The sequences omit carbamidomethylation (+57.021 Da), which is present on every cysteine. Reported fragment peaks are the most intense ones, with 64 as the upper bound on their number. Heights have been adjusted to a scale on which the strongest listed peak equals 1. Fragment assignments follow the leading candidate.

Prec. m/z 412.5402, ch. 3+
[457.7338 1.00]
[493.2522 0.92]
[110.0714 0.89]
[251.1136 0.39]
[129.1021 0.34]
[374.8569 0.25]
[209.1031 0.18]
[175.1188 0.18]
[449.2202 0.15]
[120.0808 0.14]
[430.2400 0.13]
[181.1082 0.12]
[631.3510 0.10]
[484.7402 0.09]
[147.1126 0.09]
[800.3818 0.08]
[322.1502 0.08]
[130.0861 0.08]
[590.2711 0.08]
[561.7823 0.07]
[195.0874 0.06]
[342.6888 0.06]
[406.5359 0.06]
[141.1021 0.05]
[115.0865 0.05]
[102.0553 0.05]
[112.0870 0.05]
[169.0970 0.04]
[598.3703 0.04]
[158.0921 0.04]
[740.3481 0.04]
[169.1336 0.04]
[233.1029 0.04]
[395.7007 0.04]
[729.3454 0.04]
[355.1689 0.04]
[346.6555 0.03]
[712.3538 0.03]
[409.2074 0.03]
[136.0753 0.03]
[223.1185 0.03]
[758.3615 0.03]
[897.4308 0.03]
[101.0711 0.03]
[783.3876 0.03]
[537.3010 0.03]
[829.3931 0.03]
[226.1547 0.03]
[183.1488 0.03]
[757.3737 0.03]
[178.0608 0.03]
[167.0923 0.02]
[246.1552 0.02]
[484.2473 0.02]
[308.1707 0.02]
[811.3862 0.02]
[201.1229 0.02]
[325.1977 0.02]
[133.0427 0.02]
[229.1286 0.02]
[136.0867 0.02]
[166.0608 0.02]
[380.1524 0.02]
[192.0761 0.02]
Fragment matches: immonium H at 110.0714; immonium R-NH3 at 112.0870; immonium C(cam) at 133.0427; internal AP-CO at 141.1021; y1-NH3 at 158.0921; internal AP at 169.0970; y1 at 175.1188; internal HA-CO at 181.1082; internal HA at 209.1031; a2 at 223.1185; y2-NH3 at 229.1286; b2-H2O at 233.1029; y2 at 246.1552; b2 at 251.1136; b3 at 322.1502; internal PAR at 325.1977; y10^3 at 374.8569; prec-H2O^3 at 406.5359; y7^2 at 409.2074; y4 at 430.2400; y8-NH3^2 at 449.2202; y8^2 at 457.7338; y9-H2O^2 at 484.2473; y9-NH3^2 at 484.7402; y9^2 at 493.2522; y10^2 at 561.7823; y5 at 590.2711; y6-NH3 at 729.3454; y7-NH3 at 800.3818; y8-NH3 at 897.4308
Top hit: [Acetyl]-AHAPARCPSAR
How sure: firm
Runners-up: -
PTMs: acetylation on the N-terminus
Chemical formula: C50H82N20O15S
Theoretical neutral mass: 1234.5989 Da
Matched intensity: 75%
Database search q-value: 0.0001

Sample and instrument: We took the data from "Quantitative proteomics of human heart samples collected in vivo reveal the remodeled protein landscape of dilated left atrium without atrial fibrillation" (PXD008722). The sample material stems from Homo sapiens. Proteins were proteolysed with trypsin. Instrument: Q Exactive; fragmentation: HCD.